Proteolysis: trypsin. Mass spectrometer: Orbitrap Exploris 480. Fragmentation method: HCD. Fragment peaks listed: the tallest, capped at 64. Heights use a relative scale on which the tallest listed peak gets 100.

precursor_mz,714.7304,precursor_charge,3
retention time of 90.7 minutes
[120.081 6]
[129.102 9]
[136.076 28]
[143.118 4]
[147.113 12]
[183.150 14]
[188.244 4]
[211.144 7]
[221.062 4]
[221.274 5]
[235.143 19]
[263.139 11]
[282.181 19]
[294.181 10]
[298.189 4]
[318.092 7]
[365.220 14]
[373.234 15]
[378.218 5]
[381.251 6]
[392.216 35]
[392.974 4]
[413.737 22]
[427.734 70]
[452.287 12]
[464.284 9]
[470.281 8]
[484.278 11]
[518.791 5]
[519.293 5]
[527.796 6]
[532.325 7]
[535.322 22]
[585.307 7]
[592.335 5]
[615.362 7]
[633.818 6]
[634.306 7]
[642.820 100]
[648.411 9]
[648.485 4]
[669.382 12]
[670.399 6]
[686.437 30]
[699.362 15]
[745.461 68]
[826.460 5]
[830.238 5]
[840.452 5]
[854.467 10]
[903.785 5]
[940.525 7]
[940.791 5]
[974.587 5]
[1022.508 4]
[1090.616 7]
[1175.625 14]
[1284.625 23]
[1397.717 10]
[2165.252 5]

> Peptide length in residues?
19 amino acid residues.

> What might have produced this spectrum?
YVLRHNALSDDIPIAVAFK (confidence 99%)

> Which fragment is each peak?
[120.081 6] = imm F
[129.102 9] = y(1)-H2O
[136.076 28] = imm Y
[143.118 4] = ?
[147.113 12] = y(1)
[183.150 14] = int(IP-CO)
[188.244 4] = ?
[211.144 7] = int(IP)
[221.062 4] = ?
[221.274 5] = ?
[235.143 19] = a(2)
[263.139 11] = b(2)
[282.181 19] = int(PIA)
[294.181 10] = y(2)
[298.189 4] = ?
[318.092 7] = int(SDD)
[365.220 14] = y(3)
[373.234 15] = y(7)^2
[378.218 5] = ?
[381.251 6] = int(PIAV)
[392.216 35] = b(6)^2
[392.974 4] = ?
[413.737 22] = ?
[427.734 70] = b(7)^2
[452.287 12] = int(PIAVA)
[464.284 9] = y(4)
[470.281 8] = ?
[484.278 11] = b(8)^2
[518.791 5] = b(9)-H2O^2
[519.293 5] = b(9)-H2O^2+i
[527.796 6] = b(9)^2
[532.325 7] = b(4)
[535.322 22] = y(5)
[585.307 7] = b(10)^2
[592.335 5] = ?
[615.362 7] = ?
[633.818 6] = b(11)-H2O^2
[634.306 7] = b(11)-NH3^2
[642.820 100] = b(11)^2
[648.411 9] = y(6)
[648.485 4] = ?
[669.382 12] = b(5)
[670.399 6] = ?
[686.437 30] = ?
[699.362 15] = b(12)^2
[745.461 68] = y(7)
[826.460 5] = ?
[830.238 5] = ?
[840.452 5] = ?
[854.467 10] = b(7)
[903.785 5] = ?
[940.525 7] = y(17)^2
[940.791 5] = ?
[974.587 5] = ?
[1022.508 4] = ?
[1090.616 7] = ?
[1175.625 14] = y(11)
[1284.625 23] = b(11)
[1397.717 10] = b(12)
[2165.252 5] = ?